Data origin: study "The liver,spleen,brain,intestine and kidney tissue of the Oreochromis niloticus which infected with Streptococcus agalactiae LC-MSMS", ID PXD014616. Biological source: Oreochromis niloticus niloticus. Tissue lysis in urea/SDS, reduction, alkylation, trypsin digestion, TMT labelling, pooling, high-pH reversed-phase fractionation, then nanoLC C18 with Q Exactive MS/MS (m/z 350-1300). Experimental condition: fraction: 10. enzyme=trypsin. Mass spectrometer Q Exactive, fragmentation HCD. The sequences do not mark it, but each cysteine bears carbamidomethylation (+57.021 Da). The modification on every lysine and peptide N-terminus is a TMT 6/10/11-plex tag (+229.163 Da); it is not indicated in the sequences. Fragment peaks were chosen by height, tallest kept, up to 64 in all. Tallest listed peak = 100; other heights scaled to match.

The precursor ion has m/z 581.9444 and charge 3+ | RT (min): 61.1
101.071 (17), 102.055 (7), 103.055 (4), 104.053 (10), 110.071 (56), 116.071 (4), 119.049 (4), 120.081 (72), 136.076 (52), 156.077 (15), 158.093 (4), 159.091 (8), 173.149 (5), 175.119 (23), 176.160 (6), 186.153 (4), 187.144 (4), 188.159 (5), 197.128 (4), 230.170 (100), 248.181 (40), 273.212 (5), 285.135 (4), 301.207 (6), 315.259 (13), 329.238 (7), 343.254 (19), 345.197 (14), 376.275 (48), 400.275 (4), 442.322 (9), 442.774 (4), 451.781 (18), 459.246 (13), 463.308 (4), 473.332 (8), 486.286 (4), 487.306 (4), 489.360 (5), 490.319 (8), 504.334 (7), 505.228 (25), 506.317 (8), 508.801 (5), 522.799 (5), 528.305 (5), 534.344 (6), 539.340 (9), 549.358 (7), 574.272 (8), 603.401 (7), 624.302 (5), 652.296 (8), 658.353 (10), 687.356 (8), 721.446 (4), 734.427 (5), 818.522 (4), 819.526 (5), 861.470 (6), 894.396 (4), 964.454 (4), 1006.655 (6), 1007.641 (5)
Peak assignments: 175.119 [y1 +R], 459.246 [y3 +FH], 574.272 [y4 +D], 687.356 [y5 +L], 964.454 [y7 +NY], 345.197 [b1 +N[Deamidated]], 505.228 [b2 +C], 652.296 [b3 +F], 894.396 [b5 +QN], 158.093 [y1-NH3], 624.302 [a3], 101.071 [imm(Q)], 110.071 [imm(H)], 120.081 [imm(F)], 136.076 [imm(Y)], 230.170 [whole tag]
Likeliest peptide: N[Deamidated]CFQNYLDFHR [high, 99%]
Mods: deamidation on N1
Calculated mass: 1742.8038 Da
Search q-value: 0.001
Observed mass: 1742.811 Da
Order not fixed by the main ion series: F9-H10